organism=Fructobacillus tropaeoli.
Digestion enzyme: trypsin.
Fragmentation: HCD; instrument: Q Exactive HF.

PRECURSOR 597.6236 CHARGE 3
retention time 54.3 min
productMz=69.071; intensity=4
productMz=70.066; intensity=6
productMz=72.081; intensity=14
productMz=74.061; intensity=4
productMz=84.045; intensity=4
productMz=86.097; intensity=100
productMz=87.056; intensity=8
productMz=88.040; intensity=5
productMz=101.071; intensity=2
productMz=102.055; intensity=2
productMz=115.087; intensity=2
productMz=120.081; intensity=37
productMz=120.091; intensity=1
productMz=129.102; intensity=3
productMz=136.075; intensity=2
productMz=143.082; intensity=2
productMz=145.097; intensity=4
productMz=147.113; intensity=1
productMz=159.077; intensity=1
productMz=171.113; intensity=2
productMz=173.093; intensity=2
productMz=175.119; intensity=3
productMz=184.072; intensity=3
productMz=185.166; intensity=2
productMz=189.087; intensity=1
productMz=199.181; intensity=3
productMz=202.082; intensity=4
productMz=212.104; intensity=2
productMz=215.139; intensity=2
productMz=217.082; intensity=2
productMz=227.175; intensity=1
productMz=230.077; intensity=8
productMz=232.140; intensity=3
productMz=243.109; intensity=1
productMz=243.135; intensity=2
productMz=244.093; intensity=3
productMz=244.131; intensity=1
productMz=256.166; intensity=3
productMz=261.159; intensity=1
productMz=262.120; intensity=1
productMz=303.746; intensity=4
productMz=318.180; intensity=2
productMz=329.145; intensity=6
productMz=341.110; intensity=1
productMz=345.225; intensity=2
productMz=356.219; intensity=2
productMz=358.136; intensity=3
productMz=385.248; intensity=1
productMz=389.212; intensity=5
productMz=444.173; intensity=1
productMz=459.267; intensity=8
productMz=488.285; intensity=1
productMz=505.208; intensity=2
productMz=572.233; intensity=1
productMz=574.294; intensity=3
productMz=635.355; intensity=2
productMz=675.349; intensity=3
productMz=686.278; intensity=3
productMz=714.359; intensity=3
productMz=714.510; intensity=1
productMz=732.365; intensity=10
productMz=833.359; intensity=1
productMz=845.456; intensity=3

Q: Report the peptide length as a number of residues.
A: Peptide length = 16 residues.

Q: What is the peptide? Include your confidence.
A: NDVDQNFILGTDNLGR
Estimated confidence: fairly high

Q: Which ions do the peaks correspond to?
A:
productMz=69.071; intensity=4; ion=n/a
productMz=70.066; intensity=6; ion=n/a
productMz=72.081; intensity=14; ion=V immonium
productMz=74.061; intensity=4; ion=T immonium
productMz=84.045; intensity=4; ion=Q-NH3 immonium
productMz=86.097; intensity=100; ion=L/I immonium
productMz=87.056; intensity=8; ion=a1
productMz=88.040; intensity=5; ion=D immonium
productMz=101.071; intensity=2; ion=Q immonium
productMz=102.055; intensity=2; ion=n/a
productMz=115.087; intensity=2; ion=n/a
productMz=120.081; intensity=37; ion=F immonium
productMz=120.091; intensity=1; ion=n/a
productMz=129.102; intensity=3; ion=n/a
productMz=136.075; intensity=2; ion=n/a
productMz=143.082; intensity=2; ion=n/a
productMz=145.097; intensity=4; ion=n/a
productMz=147.113; intensity=1; ion=n/a
productMz=159.077; intensity=1; ion=internal-GT
productMz=171.113; intensity=2; ion=internal-LG
productMz=173.093; intensity=2; ion=n/a
productMz=175.119; intensity=3; ion=y1
productMz=184.072; intensity=3; ion=n/a
productMz=185.166; intensity=2; ion=n/a
productMz=189.087; intensity=1; ion=internal-TD-CO
productMz=199.181; intensity=3; ion=internal-IL-CO
productMz=202.082; intensity=4; ion=a2
productMz=212.104; intensity=2; ion=n/a
productMz=215.139; intensity=2; ion=n/a
productMz=217.082; intensity=2; ion=internal-TD
productMz=227.175; intensity=1; ion=internal-IL
productMz=230.077; intensity=8; ion=b2
productMz=232.140; intensity=3; ion=y2
productMz=243.109; intensity=1; ion=internal-QN
productMz=243.135; intensity=2; ion=n/a
productMz=244.093; intensity=3; ion=internal-DQ
productMz=244.131; intensity=1; ion=n/a
productMz=256.166; intensity=3; ion=n/a
productMz=261.159; intensity=1; ion=internal-FI
productMz=262.120; intensity=1; ion=internal-NF
productMz=303.746; intensity=4; ion=n/a
productMz=318.180; intensity=2; ion=n/a
productMz=329.145; intensity=6; ion=b3
productMz=341.110; intensity=1; ion=n/a
productMz=345.225; intensity=2; ion=y3
productMz=356.219; intensity=2; ion=n/a
productMz=358.136; intensity=3; ion=internal-DQN
productMz=385.248; intensity=1; ion=internal-ILGT
productMz=389.212; intensity=5; ion=n/a
productMz=444.173; intensity=1; ion=b4
productMz=459.267; intensity=8; ion=y4
productMz=488.285; intensity=1; ion=internal-NFIL
productMz=505.208; intensity=2; ion=internal-DQNF
productMz=572.233; intensity=1; ion=b5
productMz=574.294; intensity=3; ion=y5
productMz=635.355; intensity=2; ion=n/a
productMz=675.349; intensity=3; ion=y6
productMz=686.278; intensity=3; ion=b6
productMz=714.359; intensity=3; ion=y7-H2O
productMz=714.510; intensity=1; ion=n/a
productMz=732.365; intensity=10; ion=y7
productMz=833.359; intensity=1; ion=n/a
productMz=845.456; intensity=3; ion=y8

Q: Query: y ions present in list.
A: y1, y2, y3, y4, y5, y6, y7 and y8.

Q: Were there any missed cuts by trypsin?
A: No.

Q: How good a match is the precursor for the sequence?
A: The calculated m/z equals 597.6271; accordingly, the error equals -5.9 ppm.

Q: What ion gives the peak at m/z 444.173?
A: At m/z 444.173 the ion is b4, which denotes the first 4 residues (NDVD), charge 1+.